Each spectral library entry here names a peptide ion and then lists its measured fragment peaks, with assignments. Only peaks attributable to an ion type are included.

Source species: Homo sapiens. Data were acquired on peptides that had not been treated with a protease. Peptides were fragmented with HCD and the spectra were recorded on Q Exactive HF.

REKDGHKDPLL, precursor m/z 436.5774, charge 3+
102.0556 = 0.15 imm. E
110.0718 = 0.24 imm. H
132.1022 = 1.00 y1
245.1862 = 0.07 y2
265.1405 = 0.07 b4++
342.2391 = 0.09 y3
362.1806 = 0.25 b6++
426.2282 = 0.29 b7++
474.7356 = 0.99 b8-H2O++
483.7419 = 0.76 b8++
523.2632 = 0.09 b9-H2O++
529.2736 = 0.33 b4
532.2684 = 0.51 b9++
579.8059 = 0.12 b10-H2O++
588.8104 = 0.63 b10++
723.3548 = 0.09 b6
Confidence in the match: 0.99

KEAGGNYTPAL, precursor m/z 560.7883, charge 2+
84.0451 = 0.06 imm. E-H2O
84.0815 = 0.34 imm. K-NH3
86.0972 = 0.64 imm. L/I
87.0561 = 0.05 imm. N
102.0556 = 0.07 imm. E
132.1023 = 0.30 y1
136.0760 = 0.30 imm. Y
141.1025 = 0.33 PA-CO internal
169.0975 = 0.83 PA internal
171.1131 = 0.04 TP-CO internal
173.0924 = 0.06 EA-CO internal
185.1286 = 0.03 y2-H2O
199.1081 = 0.04 TP internal
201.0874 = 0.08 EA internal
203.1396 = 0.12 y2
229.0934 = 0.02 GGN internal
240.1345 = 0.05 b2-H2O
258.1451 = 0.03 b2
282.1814 = 0.03 y3-H2O
300.1924 = 1.00 y3
329.1831 = 0.04 b3
360.6698 = 0.03 b7++
401.2406 = 0.03 y4
402.1887 = 0.11 b8-H2O++
411.1929 = 0.06 b8++
443.2243 = 0.02 b5
540.2396 = 0.04 b6-NH3
557.2683 = 0.10 b6
720.3314 = 0.13 b7
793.3840 = 0.06 a8
803.3712 = 0.15 b8-H2O
821.3802 = 0.25 b8
989.4708 = 0.06 b10
Confidence in the match: 0.99

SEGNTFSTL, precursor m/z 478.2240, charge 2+
74.0608 = 0.47 imm. T
84.0451 = 0.07 imm. E-H2O
86.0971 = 1.00 imm. L/I
102.0556 = 0.08 imm. E
120.0811 = 0.34 imm. F
132.1022 = 0.75 y1
172.0717 = 0.03 GN internal
189.0872 = 0.71 a2
199.0715 = 0.03 b2-H2O
215.1395 = 0.15 y2-H2O
216.0981 = 0.04 NT internal
217.0823 = 0.35 b2
233.1500 = 0.38 y2
255.1095 = 0.10 GNT-H2O internal
273.1196 = 0.15 GNT internal
274.1039 = 0.04 b3
302.1680 = 0.05 y3-H2O
320.1819 = 0.04 y3
388.1472 = 0.03 b4
420.1877 = 0.04 GNTF internal
471.1846 = 0.07 b5-H2O
489.1940 = 0.09 b5
Confidence in the match: 0.99

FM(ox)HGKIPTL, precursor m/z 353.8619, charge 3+
74.0608 = 0.06 imm. T
84.0814 = 0.04 imm. K-NH3
86.0971 = 1.00 imm. L/I
110.0717 = 0.05 imm. H
120.0811 = 0.38 imm. F
132.1021 = 0.36 y1
171.1130 = 0.07 PT-CO internal
181.0972 = 0.04 PT-H2O internal
195.0879 = 0.02 HG internal
199.1081 = 0.04 PT internal
231.1134 = 0.04 b2-CH4SO
233.1502 = 0.02 y2
295.1118 = 0.03 b2
323.1836 = 0.02 HGK internal
330.2028 = 0.03 y3
356.6838 = 0.02 b6-H2O++
365.6891 = 0.03 b6++
368.1729 = 0.02 b3-CH4SO
432.1710 = 0.02 b3
617.2879 = 0.03 b5
666.3749 = 0.02 b6-CH4SO
730.3724 = 0.03 b6
Confidence in the match: 0.99